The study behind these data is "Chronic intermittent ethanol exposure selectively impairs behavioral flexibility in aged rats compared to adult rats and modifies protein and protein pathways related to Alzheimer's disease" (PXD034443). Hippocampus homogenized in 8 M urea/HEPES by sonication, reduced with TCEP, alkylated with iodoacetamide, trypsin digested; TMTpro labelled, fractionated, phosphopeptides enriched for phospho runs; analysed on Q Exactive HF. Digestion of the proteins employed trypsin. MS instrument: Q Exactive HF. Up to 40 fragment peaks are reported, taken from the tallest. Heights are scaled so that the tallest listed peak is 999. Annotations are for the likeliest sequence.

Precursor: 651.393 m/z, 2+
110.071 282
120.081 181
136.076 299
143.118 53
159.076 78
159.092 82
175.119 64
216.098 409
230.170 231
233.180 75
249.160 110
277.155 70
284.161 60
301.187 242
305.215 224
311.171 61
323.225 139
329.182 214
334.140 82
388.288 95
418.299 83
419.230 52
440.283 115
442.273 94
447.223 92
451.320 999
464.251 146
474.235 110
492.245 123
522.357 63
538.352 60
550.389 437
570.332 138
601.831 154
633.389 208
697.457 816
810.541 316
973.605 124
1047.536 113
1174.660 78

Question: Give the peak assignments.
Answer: 451.320 = y1; 550.389 = y2; 697.457 = y3; 810.541 = y4; 973.605 = y5; 159.076 = b2; 216.098 = b3; 329.182 = b4; 492.245 = b5; 311.171 = b4-H2O; 474.235 = b5-H2O; 301.187 = a4; 464.251 = a5; 249.160 = internal LY-CO; 277.155 = internal LY; 120.081 = F immonium; 136.076 = Y immonium; 305.215 = intact tag

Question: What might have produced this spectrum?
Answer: TGGLYIFVK[TMTpro] (secure)

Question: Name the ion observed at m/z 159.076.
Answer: Identity of m/z 159.076: b2 - the first 2 residues (TG), charge 1+.

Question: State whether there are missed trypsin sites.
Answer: No.